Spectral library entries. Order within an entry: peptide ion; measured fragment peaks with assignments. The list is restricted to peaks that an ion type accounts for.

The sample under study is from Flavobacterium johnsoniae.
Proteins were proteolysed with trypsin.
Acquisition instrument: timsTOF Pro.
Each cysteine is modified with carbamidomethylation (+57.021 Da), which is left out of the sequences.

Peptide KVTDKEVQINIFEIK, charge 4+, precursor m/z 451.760
260.195 : 48 (y2)
311.205 : 9 (b3-H2O)
371.227 : 46 (y3-H2O)
389.239 : 15 (y3)
390.200 : 35 (IFE internal)
400.728 : 25 (b7++)
444.240 : 22 (b4)
464.756 : 18 (b8++)
536.304 : 100 (y4)
632.366 : 13 (y5-NH3)
683.375 : 24 (b6-H2O)
763.434 : 22 (y6)
928.499 : 15 (b8)
P(correct): 99%

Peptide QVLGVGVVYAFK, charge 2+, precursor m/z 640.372
200.141 : 6 (a2)
228.133 : 7 (b2)
324.193 : 9 (b3-NH3)
341.220 : 14 (b3)
365.219 : 7 (y3)
370.246 : 3 (a4)
381.210 : 15 (b4-NH3)
398.239 : 4 (b4)
441.756 : 3 (y8++)
479.294 : 4 (b5-H2O)
528.279 : 19 (y4)
627.352 : 14 (y5)
635.378 : 12 (b7-H2O)
726.424 : 5 (y6)
734.448 : 4 (b8-H2O)
735.440 : 4 (b8-NH3)
783.441 : 100 (y7)
882.513 : 24 (y8)
939.532 : 51 (y9)
968.563 : 5 (b10-H2O)
1052.612 : 51 (y10)
P(correct): 99%

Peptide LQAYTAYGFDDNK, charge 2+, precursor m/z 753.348
313.186 : 25 (b3)
476.255 : 27 (b4)
491.217 : 27 (y4)
577.305 : 46 (b5)
648.346 : 25 (b6)
687.814 : 47 (y12-H2O++)
695.288 : 55 (y6)
744.831 : 27 (precursor-NH3++)
811.390 : 23 (b7)
858.354 : 100 (y7)
929.391 : 89 (y8)
1030.456 : 54 (y9)
1193.524 : 27 (y10)
P(correct): 99%

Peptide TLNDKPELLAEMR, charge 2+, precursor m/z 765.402
215.140 : 2 (b2)
306.156 : 1 (y2)
444.215 : 2 (b4)
554.286 : 1 (b5-H2O)
572.304 : 6 (b5)
602.305 : 1 (y5-NH3)
652.320 : 2 (b6-NH3)
658.341 : 3 (y11++)
714.874 : 3 (y12++)
732.415 : 1 (y6)
941.470 : 2 (y8-NH3)
958.508 : 18 (y8)
1529.804 : 100 (precursor)
P(correct): 99%